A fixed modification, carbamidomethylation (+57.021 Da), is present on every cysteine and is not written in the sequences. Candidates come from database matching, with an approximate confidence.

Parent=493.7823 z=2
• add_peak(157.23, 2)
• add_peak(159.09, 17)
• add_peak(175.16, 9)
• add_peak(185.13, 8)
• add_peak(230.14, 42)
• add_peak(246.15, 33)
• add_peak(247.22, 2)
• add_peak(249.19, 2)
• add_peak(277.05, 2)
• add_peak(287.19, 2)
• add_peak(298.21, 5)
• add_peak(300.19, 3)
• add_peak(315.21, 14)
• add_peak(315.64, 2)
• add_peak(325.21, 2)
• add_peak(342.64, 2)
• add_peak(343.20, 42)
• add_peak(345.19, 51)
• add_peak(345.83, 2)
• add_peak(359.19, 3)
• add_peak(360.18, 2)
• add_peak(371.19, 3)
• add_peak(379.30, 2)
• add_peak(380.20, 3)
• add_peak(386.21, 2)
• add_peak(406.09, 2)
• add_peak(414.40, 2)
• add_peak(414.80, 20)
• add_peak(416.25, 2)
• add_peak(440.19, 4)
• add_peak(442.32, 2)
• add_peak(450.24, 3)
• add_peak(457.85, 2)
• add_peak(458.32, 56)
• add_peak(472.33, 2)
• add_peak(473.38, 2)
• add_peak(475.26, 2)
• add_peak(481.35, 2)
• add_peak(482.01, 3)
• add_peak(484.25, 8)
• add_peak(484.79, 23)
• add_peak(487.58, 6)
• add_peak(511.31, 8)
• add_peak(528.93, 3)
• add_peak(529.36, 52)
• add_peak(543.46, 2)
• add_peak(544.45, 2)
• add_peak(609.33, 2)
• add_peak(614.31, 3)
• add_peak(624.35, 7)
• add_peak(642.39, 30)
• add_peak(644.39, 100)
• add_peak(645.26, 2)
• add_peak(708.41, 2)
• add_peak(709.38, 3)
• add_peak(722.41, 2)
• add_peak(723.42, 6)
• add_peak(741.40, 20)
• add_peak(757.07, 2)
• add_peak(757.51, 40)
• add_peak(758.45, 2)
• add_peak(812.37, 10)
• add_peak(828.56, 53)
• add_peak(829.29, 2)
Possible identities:
* SAALDAIVAR, 99%
Modifications: none
Molecular formula: C42H75N13O14
Calculated mass: 985.5556 Da
Precursor error: -5.7 ppm
Bond coverage: 9 of 9
Protein's organism: Prymnesium parvum
Fragment matches: 159.09 is b2, 175.16 is y1, 230.14 is b3, 246.15 is y2, 315.21 is a4, 325.21 is b4-H2O, 343.20 is b4, 345.19 is y3, 414.80 is y8^2, 440.19 is b5-H2O, 450.24 is y9^2, 458.32 is y4, 484.79 is precursor-H2O^2, 529.36 is y5, 624.35 is b7-H2O, 642.39 is b7, 644.39 is y6, 645.26 is y6+i, 723.42 is b8-H2O, 741.40 is b8, 757.51 is y7, 758.45 is y7+i, 812.37 is b9, 828.56 is y8

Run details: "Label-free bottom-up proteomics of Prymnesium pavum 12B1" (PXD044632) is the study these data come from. The sample analysed here came from Prymnesium parvum. Experimental condition: strain: 12B1; material: lyophilized cell pellet; extract: tryptic peptides (urea/SDS lysate). Digestion was done with trypsin. Mass spectrometer Orbitrap Fusion, fragmentation CID. Expect fragment mass errors of up to 0.5 m/z.